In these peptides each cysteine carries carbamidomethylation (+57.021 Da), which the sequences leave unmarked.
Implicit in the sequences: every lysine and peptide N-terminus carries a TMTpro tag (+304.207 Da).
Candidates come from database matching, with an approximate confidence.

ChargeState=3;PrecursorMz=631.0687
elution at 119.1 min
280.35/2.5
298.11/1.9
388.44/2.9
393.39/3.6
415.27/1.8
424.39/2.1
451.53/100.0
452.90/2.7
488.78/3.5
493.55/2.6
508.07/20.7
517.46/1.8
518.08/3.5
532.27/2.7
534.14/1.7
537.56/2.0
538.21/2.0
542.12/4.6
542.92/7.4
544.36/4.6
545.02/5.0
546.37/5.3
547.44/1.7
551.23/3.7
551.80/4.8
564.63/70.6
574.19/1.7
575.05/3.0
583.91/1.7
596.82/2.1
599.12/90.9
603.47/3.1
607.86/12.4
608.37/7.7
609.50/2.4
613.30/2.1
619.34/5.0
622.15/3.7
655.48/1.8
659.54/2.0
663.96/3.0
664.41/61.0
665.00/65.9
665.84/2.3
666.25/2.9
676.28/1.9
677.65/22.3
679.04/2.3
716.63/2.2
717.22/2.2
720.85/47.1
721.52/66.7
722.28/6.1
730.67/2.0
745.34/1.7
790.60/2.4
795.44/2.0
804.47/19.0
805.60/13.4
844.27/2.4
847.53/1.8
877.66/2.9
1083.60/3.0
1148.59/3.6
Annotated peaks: {"451.53": "y1 or b7 2+", "508.07": "b8 2+", "564.63": "y2", "599.12": "b10-H2O 2+", "607.86": "b10 2+", "664.41": "b11 2+", "677.65": "y3", "720.85": "b12 2+", "790.60": "y4", "804.47": "b6", "877.66": "y5"}
Best candidate: SGGIGQPLSLLLK
Probability: 0.99
Theoretical neutral mass: 1890.1799 Da; Precursor mass error: +2.3 ppm; Bond coverage: 6 of 12; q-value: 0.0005; Source protein: Malate dehydrogenase, mitochondrial (Mdh2, P08249); Organism: Mus musculus; Neutral mass: 1890.184 Da; Peptide ends: one end was not made by the enzyme; Order not fixed by the main ion series: S1-Q6, P7-L8

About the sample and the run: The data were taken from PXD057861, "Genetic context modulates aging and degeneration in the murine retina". Sample from Mus musculus. Recorded for this sample: material: retina; mixed conditions: nine mouse strains at 4, 12 and 18 months, both sexes, plus pooled carrier channel. The protease used was trypsin. MS/MS on Orbitrap Eclipse, fragmentation by CID. Fragment masses are of low resolution, good to about 0.5 m/z.